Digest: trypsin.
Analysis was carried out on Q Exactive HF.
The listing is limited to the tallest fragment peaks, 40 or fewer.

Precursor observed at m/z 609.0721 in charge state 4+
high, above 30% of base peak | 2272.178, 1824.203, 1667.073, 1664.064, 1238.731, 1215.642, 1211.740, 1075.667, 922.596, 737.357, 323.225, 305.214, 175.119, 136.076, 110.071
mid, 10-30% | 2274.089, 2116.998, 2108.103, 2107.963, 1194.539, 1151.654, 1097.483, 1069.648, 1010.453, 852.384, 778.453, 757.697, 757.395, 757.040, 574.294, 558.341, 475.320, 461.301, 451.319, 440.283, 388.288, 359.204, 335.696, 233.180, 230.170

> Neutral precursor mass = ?
Take the m/z, subtract 1.00728, multiply what remains by 4, and you get 2432.259 Da.

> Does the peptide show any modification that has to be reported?
Yes (a TMTpro tag on the N-terminus and a TMTpro tag on K1).

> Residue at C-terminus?
Arginine, written R.

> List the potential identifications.
[TMTpro]-K[TMTpro]GQPGYPSSADYSQPSR
Certainty: 0.99

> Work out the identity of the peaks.
136.08 -> imm. Y; 922.60 -> b3; 175.12 -> y1; 737.36 -> y6; 305.21 -> cleaved tag; 852.38 -> y7; 1097.48 -> y10; 1010.45 -> y9; 1194.54 -> y11; 574.29 -> y5; 359.20 -> y3

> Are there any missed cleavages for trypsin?
Cleavage did not occur after K1; the total is 1.

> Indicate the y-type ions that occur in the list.
y1, y3, y5, y6, y7, y9, y10 and y11.